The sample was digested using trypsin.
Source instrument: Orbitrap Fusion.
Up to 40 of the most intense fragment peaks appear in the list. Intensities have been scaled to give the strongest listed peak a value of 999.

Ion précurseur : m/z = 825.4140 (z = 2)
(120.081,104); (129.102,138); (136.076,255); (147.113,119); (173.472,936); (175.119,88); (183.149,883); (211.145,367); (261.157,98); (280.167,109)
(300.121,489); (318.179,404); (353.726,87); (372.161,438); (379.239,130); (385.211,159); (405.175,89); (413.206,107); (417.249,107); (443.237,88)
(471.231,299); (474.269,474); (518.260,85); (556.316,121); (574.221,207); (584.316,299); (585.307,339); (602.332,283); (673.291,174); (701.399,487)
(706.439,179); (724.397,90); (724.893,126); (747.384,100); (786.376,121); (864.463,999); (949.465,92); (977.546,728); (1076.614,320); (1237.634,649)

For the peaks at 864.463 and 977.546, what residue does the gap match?
That is a gap of 113.083, so it matches leucine or isoleucine (L/I) (residue mass 113.084).

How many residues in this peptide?
15 amino acid residues.

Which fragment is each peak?
147.113	y1
261.157	y2
318.179	y3
417.249	y4
474.269	y5
602.332	y6
701.399	y7
864.463	y8
977.546	y9
1076.614	y10
1237.634	y11
300.121	b3
413.206	b4
574.221	b5
673.291	b6
786.376	b7
129.102	y1-H2O
585.307	y6-NH3
385.211	a4
183.149	int PI-CO
211.145	int PI
372.161	int PIC[Carboxymethyl]
471.231	int PIC[Carboxymethyl]V
584.316	int PIC[Carboxymethyl]VL
747.384	int PIC[Carboxymethyl]VLY
136.076	Imm-Y

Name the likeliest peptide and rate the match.
SDPIC[Carboxymethyl]VLYVQGVGNK
Est. probability: 99%